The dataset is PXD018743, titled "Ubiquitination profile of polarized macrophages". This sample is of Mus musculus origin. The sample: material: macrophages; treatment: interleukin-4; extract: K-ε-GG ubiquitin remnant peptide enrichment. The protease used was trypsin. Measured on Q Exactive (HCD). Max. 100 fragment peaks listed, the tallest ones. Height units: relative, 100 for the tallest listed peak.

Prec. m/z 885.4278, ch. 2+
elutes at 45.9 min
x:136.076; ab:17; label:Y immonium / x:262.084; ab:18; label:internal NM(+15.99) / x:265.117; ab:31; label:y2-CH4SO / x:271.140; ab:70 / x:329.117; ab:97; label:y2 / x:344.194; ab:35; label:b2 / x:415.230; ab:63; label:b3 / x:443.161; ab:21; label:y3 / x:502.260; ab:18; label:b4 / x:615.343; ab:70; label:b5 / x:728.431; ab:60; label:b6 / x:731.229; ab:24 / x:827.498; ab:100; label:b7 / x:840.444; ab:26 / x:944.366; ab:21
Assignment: TK(+114.04)ASLLVSNQNGNM(+15.99)Y
How sure: very strong
Modifications: a diglycine remnant of ubiquitin on K2 and oxidation on M14; Formula: C73H120N22O27S; Share of listed intensity explained: 79%; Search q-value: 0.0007; Protein: Hydroxymethylglutaryl-CoA synthase, cytoplasmic (Hmgcs1, Q8JZK9); Residues: 331-345; Neutral mass: 1768.841 Da; Termini: one end was not made by the enzyme; Order taken from the database: T1-K2, S8-G12, M14-Y15